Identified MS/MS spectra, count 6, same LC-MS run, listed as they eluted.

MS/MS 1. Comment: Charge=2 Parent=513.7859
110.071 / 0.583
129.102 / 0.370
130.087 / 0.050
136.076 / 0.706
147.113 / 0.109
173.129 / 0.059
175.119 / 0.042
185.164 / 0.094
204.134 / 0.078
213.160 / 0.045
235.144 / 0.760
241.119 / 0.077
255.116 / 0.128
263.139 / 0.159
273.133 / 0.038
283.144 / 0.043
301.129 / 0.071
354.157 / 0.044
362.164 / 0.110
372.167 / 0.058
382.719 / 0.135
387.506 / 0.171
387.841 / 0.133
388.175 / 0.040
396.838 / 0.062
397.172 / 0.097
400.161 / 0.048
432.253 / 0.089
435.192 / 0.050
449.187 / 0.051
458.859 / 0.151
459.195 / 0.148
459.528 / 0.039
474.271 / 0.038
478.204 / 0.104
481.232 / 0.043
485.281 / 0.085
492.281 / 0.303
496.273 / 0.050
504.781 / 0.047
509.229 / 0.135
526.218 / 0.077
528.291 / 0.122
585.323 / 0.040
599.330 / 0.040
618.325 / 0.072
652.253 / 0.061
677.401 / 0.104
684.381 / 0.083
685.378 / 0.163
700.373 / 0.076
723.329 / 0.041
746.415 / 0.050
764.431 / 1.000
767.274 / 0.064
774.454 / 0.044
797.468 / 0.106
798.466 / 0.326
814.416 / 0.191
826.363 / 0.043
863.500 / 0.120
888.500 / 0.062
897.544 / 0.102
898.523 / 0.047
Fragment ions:
147.113 → y1 +K
492.281 → y4 +PTF
677.401 → y6 +GK
764.431 → y7 +S
382.719 → y7^2+
863.500 → y8 +V
432.253 → y8^2+
263.139 → b2 +YV
129.102 → y1-H2O
130.087 → y1-NH3
474.271 → y4-H2O
746.415 → y7-H2O
235.144 → a2
504.781 → parent-H2O^2+
136.076 → Y immonium
Sequence: YVSGKPTFK, 99%
Bonds covered: 5 of 8

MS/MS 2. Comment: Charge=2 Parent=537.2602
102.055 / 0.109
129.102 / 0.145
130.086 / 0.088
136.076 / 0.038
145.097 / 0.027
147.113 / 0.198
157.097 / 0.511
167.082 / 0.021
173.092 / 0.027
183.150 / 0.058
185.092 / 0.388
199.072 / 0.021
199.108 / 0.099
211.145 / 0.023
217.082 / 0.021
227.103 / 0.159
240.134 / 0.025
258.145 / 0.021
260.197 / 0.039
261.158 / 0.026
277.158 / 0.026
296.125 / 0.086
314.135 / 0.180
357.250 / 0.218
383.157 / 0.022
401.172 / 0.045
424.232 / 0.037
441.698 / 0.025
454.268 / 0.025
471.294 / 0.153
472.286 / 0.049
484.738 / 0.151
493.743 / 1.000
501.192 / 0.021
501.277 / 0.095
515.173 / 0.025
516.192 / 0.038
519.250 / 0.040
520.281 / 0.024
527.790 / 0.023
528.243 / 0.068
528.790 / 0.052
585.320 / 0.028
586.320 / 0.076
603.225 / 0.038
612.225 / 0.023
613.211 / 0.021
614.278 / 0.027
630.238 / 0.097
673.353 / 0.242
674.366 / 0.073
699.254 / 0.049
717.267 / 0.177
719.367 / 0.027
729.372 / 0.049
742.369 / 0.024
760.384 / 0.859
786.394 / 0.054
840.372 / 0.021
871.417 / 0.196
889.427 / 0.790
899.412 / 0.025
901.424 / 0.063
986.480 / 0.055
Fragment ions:
147.113 → y1 +K
260.197 → y2 +I
357.250 → y3 +P
471.294 → y4 +N
586.320 → y5 +D
673.353 → y6 +S
760.384 → y7 +S
889.427 → y8 +E
986.480 → y9 +P
493.743 → y9^2+
185.092 → b2 +SP
314.135 → b3 +E
603.225 → b6 +SSD
717.267 → b7 +N
129.102 → y1-H2O
130.086 → y1-NH3
454.268 → y4-NH3
742.369 → y7-H2O
871.417 → y8-H2O
484.738 → y9-H2O^2+
167.082 → b2-H2O
296.125 → b3-H2O
383.157 → b4-H2O
699.254 → b7-H2O
157.097 → a2
183.150 → int PI-CO
199.072 → int ES-H2O
199.108 → int PE-CO
211.145 → int PI
217.082 → int ES
227.103 → int PE
516.192 → int PESSD
630.238 → int PESSDN
102.055 → E immonium
Sequence: SPESSDNPIK, 99%
Bonds covered: 9 of 9

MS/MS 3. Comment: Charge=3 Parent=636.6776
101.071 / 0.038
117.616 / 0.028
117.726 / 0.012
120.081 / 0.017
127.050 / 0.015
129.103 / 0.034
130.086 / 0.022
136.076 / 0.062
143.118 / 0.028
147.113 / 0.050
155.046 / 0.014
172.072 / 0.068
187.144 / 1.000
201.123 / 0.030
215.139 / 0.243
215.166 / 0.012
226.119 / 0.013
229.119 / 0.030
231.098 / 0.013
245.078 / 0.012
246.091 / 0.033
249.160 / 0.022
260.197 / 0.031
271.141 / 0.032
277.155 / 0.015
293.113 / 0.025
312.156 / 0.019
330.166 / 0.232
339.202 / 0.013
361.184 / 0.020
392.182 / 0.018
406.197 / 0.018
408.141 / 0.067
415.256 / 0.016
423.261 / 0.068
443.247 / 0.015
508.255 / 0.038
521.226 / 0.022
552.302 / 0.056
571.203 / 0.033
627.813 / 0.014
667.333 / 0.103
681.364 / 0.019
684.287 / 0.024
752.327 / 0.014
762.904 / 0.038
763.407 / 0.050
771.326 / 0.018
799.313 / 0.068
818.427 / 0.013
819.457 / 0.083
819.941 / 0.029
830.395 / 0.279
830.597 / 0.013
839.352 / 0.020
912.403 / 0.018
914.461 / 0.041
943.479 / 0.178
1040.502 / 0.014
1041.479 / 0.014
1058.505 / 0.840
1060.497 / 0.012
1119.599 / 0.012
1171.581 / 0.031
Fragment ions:
147.113 → y1 +K
423.261 → y3 +LY
819.457 → y7
1119.599 → y10 +DGK
681.364 → y12^2+ +EL
762.904 → y13^2+ +Y
172.072 → b2 +GN
271.141 → b3 +V
129.103 → y1-H2O
130.086 → y1-NH3
155.046 → b2-NH3
136.076 → Y immonium
763.407 → y13^2+ isotope
Sequence: GNVLYELDGKPALDLYK, 90%
Bonds covered: 8 of 16

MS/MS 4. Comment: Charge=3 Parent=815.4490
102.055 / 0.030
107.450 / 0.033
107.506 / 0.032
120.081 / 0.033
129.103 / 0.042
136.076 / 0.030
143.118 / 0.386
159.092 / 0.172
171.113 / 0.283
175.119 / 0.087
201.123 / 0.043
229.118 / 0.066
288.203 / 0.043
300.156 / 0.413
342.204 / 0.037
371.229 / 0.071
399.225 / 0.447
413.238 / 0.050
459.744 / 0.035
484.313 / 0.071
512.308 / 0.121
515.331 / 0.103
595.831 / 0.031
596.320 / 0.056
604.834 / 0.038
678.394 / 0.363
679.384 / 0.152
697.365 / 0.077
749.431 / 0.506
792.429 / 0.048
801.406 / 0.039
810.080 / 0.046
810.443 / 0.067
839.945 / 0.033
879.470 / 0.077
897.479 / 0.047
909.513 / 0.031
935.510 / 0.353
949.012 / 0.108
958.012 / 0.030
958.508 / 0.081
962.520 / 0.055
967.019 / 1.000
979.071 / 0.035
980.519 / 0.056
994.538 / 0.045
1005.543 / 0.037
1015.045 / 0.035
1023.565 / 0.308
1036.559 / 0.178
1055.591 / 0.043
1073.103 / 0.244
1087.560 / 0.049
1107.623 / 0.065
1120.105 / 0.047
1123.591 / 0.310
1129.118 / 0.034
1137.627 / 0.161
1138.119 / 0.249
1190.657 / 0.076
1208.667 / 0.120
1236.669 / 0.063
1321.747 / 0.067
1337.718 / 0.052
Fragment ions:
175.119 → y1 +R
288.203 → y2 +L
515.331 → y4 +NL
678.394 → y5 +Y
749.431 → y6 +A
935.510 → y7 +W
1036.559 → y8 +T
1123.591 → y9 +S
1236.669 → y10 +I
1337.718 → y11 +T
967.019 → y16^2+
1023.565 → y17^2+ +I
1073.103 → y18^2+ +V
1137.627 → y19^2+ +E
171.113 → b2 +GI
300.156 → b3 +E
399.225 → b4 +V
512.308 → b5 +I
994.538 → b9
1107.623 → b10 +I
1208.667 → b11 +T
604.834 → b11^2+
1321.747 → b12 +I
459.744 → y7-NH3^2+
958.012 → y16-H2O^2+
958.508 → y16-NH3^2+
1015.045 → y17-NH3^2+
1190.657 → b11-H2O
595.831 → b11-H2O^2+
596.320 → b11-NH3^2+
839.945 → b15-NH3^2+
143.118 → a2
371.229 → a4
484.313 → a5
201.123 → int IS
229.118 → int EV
342.204 → int IEV
697.365 → int PNRDIT
102.055 → E immonium
136.076 → Y immonium
159.092 → W immonium
1138.119 → y19^2+ isotope
Sequence: GIEVIPNRDITISTWAYNLLR, 99%
Bonds covered: 15 of 20

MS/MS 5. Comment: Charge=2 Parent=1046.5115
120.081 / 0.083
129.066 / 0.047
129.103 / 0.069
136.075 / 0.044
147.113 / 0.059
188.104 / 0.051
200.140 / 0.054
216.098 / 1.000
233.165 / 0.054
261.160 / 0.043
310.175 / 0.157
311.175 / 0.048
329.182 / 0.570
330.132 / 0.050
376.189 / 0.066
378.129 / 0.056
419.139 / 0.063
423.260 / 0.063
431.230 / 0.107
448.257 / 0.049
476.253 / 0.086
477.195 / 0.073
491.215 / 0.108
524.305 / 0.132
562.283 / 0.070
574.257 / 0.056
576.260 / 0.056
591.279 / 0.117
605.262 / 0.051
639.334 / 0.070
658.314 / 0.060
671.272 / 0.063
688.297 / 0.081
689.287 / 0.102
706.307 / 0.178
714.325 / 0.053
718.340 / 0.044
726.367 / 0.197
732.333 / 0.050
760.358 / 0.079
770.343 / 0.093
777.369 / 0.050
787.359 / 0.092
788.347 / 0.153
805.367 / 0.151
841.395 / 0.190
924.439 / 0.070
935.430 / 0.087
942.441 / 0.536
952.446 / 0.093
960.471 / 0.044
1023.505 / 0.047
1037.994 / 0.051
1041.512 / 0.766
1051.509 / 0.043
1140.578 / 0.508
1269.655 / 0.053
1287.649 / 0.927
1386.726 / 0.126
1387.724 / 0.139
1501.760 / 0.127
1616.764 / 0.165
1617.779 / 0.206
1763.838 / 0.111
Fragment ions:
147.113 → y1 +K
310.175 → y2 +Y
423.260 → y3 +I
524.305 → y4 +T
639.334 → y5 +D
726.367 → y6 +S
841.395 → y7 +D
942.441 → y8 +T
1041.512 → y9 +V
1140.578 → y10 +V
1287.649 → y11 +F
1386.726 → y12 +V
1616.764 → y14 +DD
1763.838 → y15 +F
216.098 → b2 +TN
329.182 → b3 +L
476.253 → b4 +F
591.279 → b5 +D
706.307 → b6 +D
805.367 → b7 +V
952.446 → b8 +F
1051.509 → b9 +V
129.103 → y1-H2O
924.439 → y8-H2O
1023.505 → y9-H2O
562.283 → y10-NH3^2+
311.175 → b3-H2O
574.257 → b5-NH3
688.297 → b6-H2O
787.359 → b7-H2O
788.347 → b7-NH3
188.104 → a2
448.257 → a4
1037.994 → parent-NH3^2+
233.165 → int LF-CO
261.160 → int LF
330.132 → int DDV
376.189 → int LFD
378.129 → int FDD
419.139 → int TDSD
477.195 → int FDDV
491.215 → int LFDD
120.081 → F immonium
136.075 → Y immonium
1387.724 → y12 isotope
1617.779 → y14 isotope
Sequence: TNLFDDVFVVTDSDTIYK, 99%
Bonds covered: 16 of 17

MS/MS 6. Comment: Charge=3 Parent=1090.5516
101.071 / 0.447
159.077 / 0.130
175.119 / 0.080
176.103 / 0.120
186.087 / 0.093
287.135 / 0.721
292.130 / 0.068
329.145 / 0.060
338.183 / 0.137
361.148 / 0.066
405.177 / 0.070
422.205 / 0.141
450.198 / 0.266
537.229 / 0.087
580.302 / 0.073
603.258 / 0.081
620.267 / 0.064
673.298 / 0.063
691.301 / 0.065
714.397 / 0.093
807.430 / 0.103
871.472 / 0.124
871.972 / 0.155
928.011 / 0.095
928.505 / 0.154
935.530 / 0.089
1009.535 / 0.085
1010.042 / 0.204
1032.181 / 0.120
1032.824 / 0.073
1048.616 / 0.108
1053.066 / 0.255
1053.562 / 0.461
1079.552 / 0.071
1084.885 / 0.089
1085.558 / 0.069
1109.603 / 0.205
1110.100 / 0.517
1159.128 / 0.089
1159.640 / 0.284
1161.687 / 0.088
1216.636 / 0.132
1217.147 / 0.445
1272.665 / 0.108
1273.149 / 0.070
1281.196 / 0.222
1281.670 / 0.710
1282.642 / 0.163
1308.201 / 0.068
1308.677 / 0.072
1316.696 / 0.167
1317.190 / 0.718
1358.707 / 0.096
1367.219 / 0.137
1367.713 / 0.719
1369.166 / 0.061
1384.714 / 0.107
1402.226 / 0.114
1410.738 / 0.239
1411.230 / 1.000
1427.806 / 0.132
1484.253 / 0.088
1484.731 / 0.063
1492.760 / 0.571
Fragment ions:
175.119 → y1 +R
338.183 → y2 +Y
580.302 → y4 +LE
807.430 → y6 +NI
935.530 → y7 +K
1048.616 → y8 +I
1161.687 → y9 +I
1427.806 → y11 +HE
714.397 → y11^2+
871.472 → y14^2+ +AQD
928.011 → y15^2+ +L
1009.535 → y16^2+ +Y
1053.066 → y17^2+ +S
1109.603 → y18^2+ +L
1159.128 → y19^2+ +V
1216.636 → y20^2+ +D
1316.696 → y22^2+ +AE
1367.219 → y23^2+ +T
1410.738 → y24^2+ +S
159.077 → b2 +TG
287.135 → b3 +Q
450.198 → b4 +Y
537.229 → b5 +S
1402.226 → b25^2+
1272.665 → y21-NH3^2+
1358.707 → y23-NH3^2+
620.267 → b6-H2O
691.301 → b7-H2O
422.205 → a4
1084.885 → parent-NH3^3+
101.071 → Q immonium
871.972 → y14^2+ isotope
928.505 → y15^2+ isotope
1053.562 → y17^2+ isotope
1110.100 → y18^2+ isotope
Sequence: TGQYSTAEDVLSYLAQDHEIIKNILEYR, 99%
Bonds covered: 21 of 27

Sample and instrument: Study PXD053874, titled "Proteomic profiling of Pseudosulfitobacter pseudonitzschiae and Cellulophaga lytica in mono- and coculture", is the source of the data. The study's record names Cellulophaga lytica and Pseudosulfitobacter pseudonitzschiae. Conditions of this sample: material: cells from agar colonies; medium: RMAR agar (1.2% agar). Enzyme used for proteolysis: trypsin. These are HCD spectra acquired on Orbitrap Exploris 480.